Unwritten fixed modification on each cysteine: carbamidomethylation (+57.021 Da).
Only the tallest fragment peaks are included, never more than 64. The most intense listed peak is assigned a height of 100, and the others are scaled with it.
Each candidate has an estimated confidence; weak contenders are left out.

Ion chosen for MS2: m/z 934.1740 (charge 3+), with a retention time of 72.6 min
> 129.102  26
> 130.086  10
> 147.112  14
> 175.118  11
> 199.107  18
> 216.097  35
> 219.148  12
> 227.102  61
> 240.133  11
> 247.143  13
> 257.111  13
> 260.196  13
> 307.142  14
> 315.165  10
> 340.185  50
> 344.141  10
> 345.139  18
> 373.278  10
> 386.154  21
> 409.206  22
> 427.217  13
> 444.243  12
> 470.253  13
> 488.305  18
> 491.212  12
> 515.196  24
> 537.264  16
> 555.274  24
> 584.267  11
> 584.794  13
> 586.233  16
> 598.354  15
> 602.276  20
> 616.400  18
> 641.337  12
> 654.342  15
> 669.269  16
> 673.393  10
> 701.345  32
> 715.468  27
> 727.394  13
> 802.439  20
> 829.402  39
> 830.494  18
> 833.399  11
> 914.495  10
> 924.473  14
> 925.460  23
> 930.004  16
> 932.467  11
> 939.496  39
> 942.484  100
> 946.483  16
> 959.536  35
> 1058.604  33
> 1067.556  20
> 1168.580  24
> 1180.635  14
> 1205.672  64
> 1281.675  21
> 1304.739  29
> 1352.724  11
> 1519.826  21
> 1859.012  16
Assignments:
942.48 b8
1205.67 y10
227.10 PE internal
340.19 IPE internal
829.40 b7
959.54 y8
216.10 b2
1058.60 y9
701.35 b6
1304.74 y11
715.47 y6
129.10 y1-H2O
555.27 PELSQ internal
1168.58 b10
925.46 b8-NH3
1519.83 y13
602.28 b5
616.40 y5
830.49 y7
345.14 b3
199.11 PE-CO internal
488.31 y4
930.00 y16++
1859.01 y16
654.34 PELSQV internal
924.47 b8-H2O
147.11 y1
427.22 PELS internal
584.79 b10++
260.20 y2
247.14 VF internal
219.15 VF-CO internal
641.34 b11++
491.21 FVED internal
584.27 b5-H2O
373.28 y3
130.09 y1-NH3
344.14 VED internal
914.50 a8
315.17 SQV internal
First choice: SQEKEVQIPELSQVFVEDVKDILK
Chance of being right: 99%
Chemical formula: C125H206N30O42; Monoisotopic mass: 2799.4906 Da; Bond coverage: 19 of 23; Species: Homo sapiens; Measured neutral mass: 2799.500 Da

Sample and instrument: Sample origin: Homo sapiens. Sample conditions: clinical group: histologically normal; time: fetal; material: heart; extract: basic reversed-phase peptide fractionation; method: basic reversed-phase fractionation, LTQ Orbitrap Elite; fraction: 13. The peptides come from proteins digested with trypsin. How were the ions fragmented? By HCD.